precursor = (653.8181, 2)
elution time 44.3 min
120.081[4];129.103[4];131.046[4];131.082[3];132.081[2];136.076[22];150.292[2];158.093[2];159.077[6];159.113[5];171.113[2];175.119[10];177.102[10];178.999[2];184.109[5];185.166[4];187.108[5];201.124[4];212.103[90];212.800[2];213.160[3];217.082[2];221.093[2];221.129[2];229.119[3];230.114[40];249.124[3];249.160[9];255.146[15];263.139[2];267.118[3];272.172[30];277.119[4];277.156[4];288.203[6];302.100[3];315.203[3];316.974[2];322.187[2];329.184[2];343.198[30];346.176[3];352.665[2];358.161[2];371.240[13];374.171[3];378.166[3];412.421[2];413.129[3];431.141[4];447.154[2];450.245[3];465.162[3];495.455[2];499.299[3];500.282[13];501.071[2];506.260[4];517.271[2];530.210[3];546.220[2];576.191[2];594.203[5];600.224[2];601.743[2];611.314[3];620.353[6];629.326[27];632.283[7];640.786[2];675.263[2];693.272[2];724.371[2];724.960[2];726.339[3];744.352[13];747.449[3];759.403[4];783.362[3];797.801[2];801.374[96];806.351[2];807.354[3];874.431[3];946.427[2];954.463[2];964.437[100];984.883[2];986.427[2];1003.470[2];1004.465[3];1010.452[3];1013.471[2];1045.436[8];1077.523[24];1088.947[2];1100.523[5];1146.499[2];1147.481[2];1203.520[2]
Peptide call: (+43.01)-SVLYGDEEVPR
How sure: 0.99
Elemental formula: C56H87N15O21
Monoisotopic mass: 1305.6201 Da
Intensity explained: 75%
From protein: Filamin-A (FLNA, P21333)
Organism: Homo sapiens
Neutral mass: 1305.622 Da
Explained peaks: 964.437 [y_8]; 801.374 [y_7]; 212.103 [b_2-H2O]; 230.114 [b_2]; 343.198 [b_3]; 272.172 [y_2]; 629.326 [y_5]; 1077.523 [y_9]; 136.076 [immonium Y]; 255.146 [y_2-NH3]; 371.240 [y_3]; 744.352 [y_6]; 500.282 [y_4]; 175.119 [y_1]; 249.160 [int LY-CO]; 185.166 [int VL-CO]; 431.141 [int GDEE]; 506.260 [b_4]; 201.124 [int EV-CO]; 131.046 [b_1]; 277.156 [int LY]; 465.162 [int YGDE]; 807.354 [b_7]; 315.203 [a_3]; 302.100 [int GDE]; 611.314 [y_5-H2O]; 213.160 [int VL]; 229.119 [int EV]; 726.339 [y_6-H2O]; 783.362 [y_7-H2O]; 946.427 [y_8-H2O]; 221.093 [int YG]; 358.161 [int EEV]; 158.093 [y_1-NH3]

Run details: The sample was sourced from Homo sapiens. Experimental condition: clinical group: histologically normal; time: adult; material: monocytes; extract: basic reversed-phase peptide fractionation; method: basic reversed-phase fractionation, LTQ Orbitrap Elite; fraction: 15. The experiment used HCD for fragmentation.